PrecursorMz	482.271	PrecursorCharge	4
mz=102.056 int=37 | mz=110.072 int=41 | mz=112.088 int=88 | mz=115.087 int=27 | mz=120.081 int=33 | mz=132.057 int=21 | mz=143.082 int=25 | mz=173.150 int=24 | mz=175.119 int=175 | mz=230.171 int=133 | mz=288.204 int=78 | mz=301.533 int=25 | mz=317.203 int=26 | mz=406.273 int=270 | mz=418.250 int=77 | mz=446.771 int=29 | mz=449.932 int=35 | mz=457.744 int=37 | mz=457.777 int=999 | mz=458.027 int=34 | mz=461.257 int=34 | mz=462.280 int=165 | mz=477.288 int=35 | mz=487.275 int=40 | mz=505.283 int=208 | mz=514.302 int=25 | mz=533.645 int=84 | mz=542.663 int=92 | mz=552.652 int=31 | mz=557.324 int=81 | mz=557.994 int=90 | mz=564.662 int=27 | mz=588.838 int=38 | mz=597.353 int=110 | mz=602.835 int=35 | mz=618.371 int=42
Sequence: (tmt)-STSLNERPK(tmt)S(ph)LR [99%]
PTMs: a TMT 6/10/11-plex tag on the N-terminus, a TMT 6/10/11-plex tag on K9 and phosphorylation on S10 | Matched intensity: 67% | Cleavages seen: 6 of 11 | Source protein: Tuberin (Tsc2, Q61037) | Location: 937-948 | Species: Mus musculus | Stretches of unproven order: N5-S10
Assigned peaks:
mz=102.056 int=37 <imm. E> | mz=110.072 int=41 <n/a> | mz=112.088 int=88 <imm. R-17> | mz=115.087 int=27 <n/a> | mz=120.081 int=33 <n/a> | mz=132.057 int=21 <n/a> | mz=143.082 int=25 <n/a> | mz=173.150 int=24 <n/a> | mz=175.119 int=175 <y1> | mz=230.171 int=133 <cleaved tag> | mz=288.204 int=78 <y2> | mz=301.533 int=25 <n/a> | mz=317.203 int=26 <b1> | mz=406.273 int=270 <y5-98^2> | mz=418.250 int=77 <b2> | mz=446.771 int=29 <n/a> | mz=449.932 int=35 <n/a> | mz=457.744 int=37 <n/a> | mz=457.777 int=999 <p-98^4> | mz=458.027 int=34 <p-98^4 13C> | mz=461.257 int=34 <n/a> | mz=462.280 int=165 <n/a> | mz=477.288 int=35 <a3> | mz=487.275 int=40 <b3-18> | mz=505.283 int=208 <b3> | mz=514.302 int=25 <n/a> | mz=533.645 int=84 <n/a> | mz=542.663 int=92 <n/a> | mz=552.652 int=31 <n/a> | mz=557.324 int=81 <n/a> | mz=557.994 int=90 <n/a> | mz=564.662 int=27 <n/a> | mz=588.838 int=38 <n/a> | mz=597.353 int=110 <n/a> | mz=602.835 int=35 <n/a> | mz=618.371 int=42 <b4>

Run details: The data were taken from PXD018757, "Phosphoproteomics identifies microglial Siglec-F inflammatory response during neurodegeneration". The biological material was derived from Mus musculus. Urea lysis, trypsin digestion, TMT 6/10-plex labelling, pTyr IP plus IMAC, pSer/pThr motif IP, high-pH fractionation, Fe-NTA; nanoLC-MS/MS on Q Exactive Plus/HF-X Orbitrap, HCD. Conditions of this sample: method: TMT labelled, phosphopeptide enrichment, LC-MS/MS. Digestion enzyme: trypsin. The technique used to fragment the peptides was HCD.